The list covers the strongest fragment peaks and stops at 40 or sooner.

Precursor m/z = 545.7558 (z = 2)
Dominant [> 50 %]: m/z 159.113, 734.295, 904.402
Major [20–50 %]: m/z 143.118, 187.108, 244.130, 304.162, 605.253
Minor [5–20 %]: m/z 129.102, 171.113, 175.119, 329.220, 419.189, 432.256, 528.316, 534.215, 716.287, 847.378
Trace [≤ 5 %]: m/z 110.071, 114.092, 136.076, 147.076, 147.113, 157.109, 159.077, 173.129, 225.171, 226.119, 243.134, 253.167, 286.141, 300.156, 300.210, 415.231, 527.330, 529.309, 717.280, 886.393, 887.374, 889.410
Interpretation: SVGIEADDER - 0.99
Molecular formula: C43H71N13O20 | Explained intensity: 85% | Bond coverage: 8 of 9 | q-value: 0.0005 | From protein: Large ribosomal subunit protein P2 (rplp2a, Q6PBJ9) | Position in protein: 29-38 | Precursor neutral mass: 1089.497 Da | Peptide ends: one end was not made by the enzyme | Residues the ladder does not order: S1-V2
Fragment assignments:
y1 175.12
y2 304.16
y3 419.19
y4 534.22
y5 605.25
y6 734.30
y7 847.38
y8 904.40
b2 187.11
b3 244.13
y1-H2O 157.11
y6-H2O 716.29
y8-H2O 886.39
y8-NH3 887.37
b3-H2O 226.12
a2 159.11
int(GI-CO) 143.12
int(GI) 171.11
int(IE) 243.13
int(GIE) 300.16

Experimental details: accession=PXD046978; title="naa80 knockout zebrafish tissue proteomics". The sample under study is from Danio rerio. Tissue lysis in NP-40 buffer, reduction/alkylation, protein aggregation capture on magnetic beads, trypsin/LysC digestion, C18 desalting; nanoLC 50 cm C18, 195 min gradient, Orbitrap Exploris 480 DDA Top15 HCD. The sample: material: gut; genotype: wild type. Protein cleavage by trypsin. Peptides were fragmented with HCD and the spectra were recorded on Orbitrap Exploris 480.